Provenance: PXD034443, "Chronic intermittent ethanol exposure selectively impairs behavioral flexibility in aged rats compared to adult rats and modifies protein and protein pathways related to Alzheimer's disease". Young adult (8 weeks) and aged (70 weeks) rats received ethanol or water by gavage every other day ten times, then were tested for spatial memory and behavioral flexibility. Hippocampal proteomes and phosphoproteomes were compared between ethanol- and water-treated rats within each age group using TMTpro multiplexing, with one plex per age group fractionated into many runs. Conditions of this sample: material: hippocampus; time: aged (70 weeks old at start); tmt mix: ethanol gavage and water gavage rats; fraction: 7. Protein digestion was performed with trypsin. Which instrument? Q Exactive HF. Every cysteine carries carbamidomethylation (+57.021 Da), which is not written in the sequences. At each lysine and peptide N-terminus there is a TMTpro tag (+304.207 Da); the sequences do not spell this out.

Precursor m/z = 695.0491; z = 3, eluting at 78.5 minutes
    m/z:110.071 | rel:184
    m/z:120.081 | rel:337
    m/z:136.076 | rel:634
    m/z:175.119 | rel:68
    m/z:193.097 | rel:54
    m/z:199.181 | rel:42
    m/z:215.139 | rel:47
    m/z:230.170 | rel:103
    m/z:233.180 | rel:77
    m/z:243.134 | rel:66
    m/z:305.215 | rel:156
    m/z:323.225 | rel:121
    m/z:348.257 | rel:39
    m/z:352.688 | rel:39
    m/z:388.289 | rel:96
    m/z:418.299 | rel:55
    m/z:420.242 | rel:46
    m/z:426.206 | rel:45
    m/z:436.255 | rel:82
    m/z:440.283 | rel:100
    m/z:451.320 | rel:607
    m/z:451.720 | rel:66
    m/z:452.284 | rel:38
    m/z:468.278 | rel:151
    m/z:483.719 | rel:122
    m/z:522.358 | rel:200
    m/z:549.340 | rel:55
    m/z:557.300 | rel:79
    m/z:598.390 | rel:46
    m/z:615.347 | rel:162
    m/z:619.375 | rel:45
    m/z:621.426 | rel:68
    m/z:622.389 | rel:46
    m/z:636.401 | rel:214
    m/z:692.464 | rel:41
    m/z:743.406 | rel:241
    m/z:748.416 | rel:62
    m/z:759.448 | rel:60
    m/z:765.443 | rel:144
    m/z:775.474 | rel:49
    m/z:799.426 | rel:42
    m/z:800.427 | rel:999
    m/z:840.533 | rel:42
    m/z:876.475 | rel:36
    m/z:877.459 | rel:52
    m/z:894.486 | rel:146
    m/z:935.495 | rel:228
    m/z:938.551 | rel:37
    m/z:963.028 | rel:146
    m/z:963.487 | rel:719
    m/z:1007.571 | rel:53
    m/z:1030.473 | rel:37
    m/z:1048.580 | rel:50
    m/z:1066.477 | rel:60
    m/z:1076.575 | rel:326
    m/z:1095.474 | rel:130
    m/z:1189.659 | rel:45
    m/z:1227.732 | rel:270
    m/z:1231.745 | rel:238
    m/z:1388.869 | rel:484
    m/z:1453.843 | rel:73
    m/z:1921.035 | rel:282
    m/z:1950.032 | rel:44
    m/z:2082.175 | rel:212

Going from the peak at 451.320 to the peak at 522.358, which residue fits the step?
The observed gap, 71.038, agrees with the residue mass of alanine (A), 71.037.

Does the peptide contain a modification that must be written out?
No modifications to list.

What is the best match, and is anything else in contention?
{"YFQGYLLEENAK": "99%"}

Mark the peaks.
451.320 y1+ +K, 522.358 y2+ +A, 636.401 y3+ +N, 765.443 y4+ +E, 894.486 y5+ +E, 1007.571 y6+ +L, 468.278 b1+ +Y, 615.347 b2+ +F, 743.406 b3+ +Q, 800.427 b4+ +G, 963.487 b5+ +Y, 1076.575 b6+ +L, 1189.659 b7+ +L, 619.375 y3-NH3+, 748.416 y4-NH3+, 876.475 y5-H2O+, 877.459 y5-NH3+, 799.426 y11-H2O++, 440.283 a1+, 935.495 a5+, 1048.580 a6+, 215.139 LE-CO internal, 243.134 LE internal, 120.081 immonium F, 136.076 immonium Y, 305.215 cleaved tag

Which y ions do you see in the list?
y1, y2, y3, y4, y5 and y6.

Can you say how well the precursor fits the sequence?
The calculated value is m/z 695.0500, and the resulting error is -1.4 ppm.

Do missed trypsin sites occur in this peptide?
No.

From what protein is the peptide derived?
Basement membrane-specific heparan sulfate proteoglycan core protein (Lama1, D4A409), residues 1607 to 1618 (not unique: other genes encoding it, 1).